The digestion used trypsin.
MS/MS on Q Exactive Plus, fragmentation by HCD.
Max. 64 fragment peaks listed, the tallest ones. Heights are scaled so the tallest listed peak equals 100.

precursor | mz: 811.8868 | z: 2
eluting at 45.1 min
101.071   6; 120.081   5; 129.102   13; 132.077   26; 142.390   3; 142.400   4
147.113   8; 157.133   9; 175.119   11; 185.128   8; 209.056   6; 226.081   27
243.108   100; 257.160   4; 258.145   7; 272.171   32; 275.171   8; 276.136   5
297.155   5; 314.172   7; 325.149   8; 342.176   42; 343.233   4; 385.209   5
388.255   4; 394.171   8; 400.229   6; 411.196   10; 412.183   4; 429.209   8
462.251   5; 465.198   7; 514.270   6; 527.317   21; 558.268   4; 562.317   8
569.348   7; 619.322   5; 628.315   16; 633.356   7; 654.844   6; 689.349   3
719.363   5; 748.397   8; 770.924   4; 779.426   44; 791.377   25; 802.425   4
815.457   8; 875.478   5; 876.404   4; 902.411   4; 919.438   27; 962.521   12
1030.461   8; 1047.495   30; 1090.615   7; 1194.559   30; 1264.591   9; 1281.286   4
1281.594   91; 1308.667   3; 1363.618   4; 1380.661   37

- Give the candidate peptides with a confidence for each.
  NQVSFQQYNNQPR
Assignment confidence: firm, 99%
Other contenders: none

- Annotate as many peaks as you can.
  Q immonium = 101.071, F immonium = 120.081, y1 = 175.119, b2-NH3 = 226.081, b2 = 243.108, y2 = 272.171, int. FQ = 276.136, b3-NH3 = 325.149, b3 = 342.176, y3 = 400.229, b4-H2O = 411.196, b4-NH3 = 412.183, b4 = 429.209, y4 = 514.270, b5-H2O = 558.268, y5 = 628.315, y6 = 791.377, y7-NH3 = 902.411, y7 = 919.438, y8-NH3 = 1030.461, y8 = 1047.495, y9 = 1194.559, y10 = 1281.594, y11 = 1380.661
Further peaks fit a co-eluting peptide: ALEAM[+15.9949]KSELASSIQK [z=2] - y1 = 147.113, b2 = 185.128, y2 = 275.171, b3 = 314.172, b4 = 385.209, y3 = 388.255, y5 = 562.317, y6 = 633.356, y8 = 875.478, y10 = 1090.615